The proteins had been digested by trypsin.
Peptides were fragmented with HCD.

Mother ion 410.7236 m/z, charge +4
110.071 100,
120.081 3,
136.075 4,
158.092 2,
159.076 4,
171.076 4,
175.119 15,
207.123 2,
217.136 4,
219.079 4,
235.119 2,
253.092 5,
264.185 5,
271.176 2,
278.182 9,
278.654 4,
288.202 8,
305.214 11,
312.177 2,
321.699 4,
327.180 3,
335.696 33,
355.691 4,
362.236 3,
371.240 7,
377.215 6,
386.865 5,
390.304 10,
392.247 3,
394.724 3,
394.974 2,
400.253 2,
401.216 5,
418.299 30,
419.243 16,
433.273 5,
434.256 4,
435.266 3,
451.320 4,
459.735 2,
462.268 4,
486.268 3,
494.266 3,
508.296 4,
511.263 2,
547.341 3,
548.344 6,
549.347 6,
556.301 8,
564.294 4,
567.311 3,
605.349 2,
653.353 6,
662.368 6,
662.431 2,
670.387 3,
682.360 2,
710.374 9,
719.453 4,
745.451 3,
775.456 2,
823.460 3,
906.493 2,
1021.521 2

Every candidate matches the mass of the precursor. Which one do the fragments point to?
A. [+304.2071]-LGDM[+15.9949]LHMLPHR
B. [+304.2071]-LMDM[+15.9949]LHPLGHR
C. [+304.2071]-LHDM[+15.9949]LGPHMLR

Choice C, [+304.2071]-LHDM[+15.9949]LGPHMLR. b and y ions that find a matching peak: 6 for A, 4 for B and 15 for C.

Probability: 99%
Assigned peaks:
imm. H 110.07
y1-NH3+ 158.09
y1+ 175.12
PH-CO internal 207.12
PH internal 235.12
HD internal 253.09
y2-NH3+ 271.18
b2++ 278.18
y4++ 278.65
y2+ 288.20
tag ion 305.21
y5++ 327.18
b3++ 335.70
y6++ 355.69
a1+ 390.30
precursor-CH4SO++++ 394.72
precursor-CH4SO++++ iso1 394.97
b1+ 418.30
y3+ 419.24
b6++ 494.27
y4+ 556.30
y5+ 653.35
b3+ 670.39
y6+ 710.37
y7+ 823.46
y8-CH4SO+ 906.49
y9-CH4SO+ 1021.52